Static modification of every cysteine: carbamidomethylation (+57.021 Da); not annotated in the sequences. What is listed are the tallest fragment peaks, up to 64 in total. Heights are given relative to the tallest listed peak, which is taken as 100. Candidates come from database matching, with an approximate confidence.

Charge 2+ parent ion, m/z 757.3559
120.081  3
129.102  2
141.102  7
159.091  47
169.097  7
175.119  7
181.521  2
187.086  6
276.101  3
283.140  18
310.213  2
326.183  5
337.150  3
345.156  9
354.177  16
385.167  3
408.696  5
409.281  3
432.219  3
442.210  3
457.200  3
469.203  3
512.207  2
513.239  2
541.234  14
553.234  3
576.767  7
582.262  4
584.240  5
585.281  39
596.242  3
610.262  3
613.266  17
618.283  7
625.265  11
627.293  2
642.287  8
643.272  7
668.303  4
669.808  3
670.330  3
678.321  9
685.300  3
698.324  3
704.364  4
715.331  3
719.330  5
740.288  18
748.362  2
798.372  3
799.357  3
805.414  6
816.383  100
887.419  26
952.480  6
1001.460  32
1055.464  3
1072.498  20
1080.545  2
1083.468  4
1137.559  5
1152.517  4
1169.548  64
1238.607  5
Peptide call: TGWPANAPTGEQER (confidence 99%)
Elemental formula: C64H96N20O23; Monoisotopic mass: 1512.6957 Da; Error: +1.0 ppm; Source protein: Uncharacterized protein (KIW84_054080, A0A9D4WUV4); Species: Pisum sativum; Order not fixed by the main ion series: T1-G2, G10-E11, Q12-E13
Explained peaks: 141.102 int. PA-CO, 159.091 imm W, 169.097 int. PA, 175.119 y1+, 283.140 int. PAN, 345.156 b3+, 354.177 int. PANA, 408.696 y7++, 432.219 y3+, 442.210 b4+, 513.239 b5+, 576.767 y11-NH3++, 585.281 y11++, 610.262 b6-NH3+, 618.283 y5+, 627.293 b6+, 669.808 y12-NH3++, 670.330 a7+, 678.321 y12++, 698.324 b7+, 719.330 y6+, 798.372 y7-H2O+, 799.357 y7-NH3+, 816.383 y7+, 887.419 y8+, 1001.460 y9+, 1055.464 y10-NH3+, 1072.498 y10+, 1152.517 y11-NH3+, 1169.548 y11+

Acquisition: Source species: Lathyrus oleraceus. Conditions of this sample: material: chloroplast membrane fraction; extract: sucrose gradient membrane fraction, in-gel tryptic digest. Digestion: trypsin. Instrument | Orbitrap Eclipse.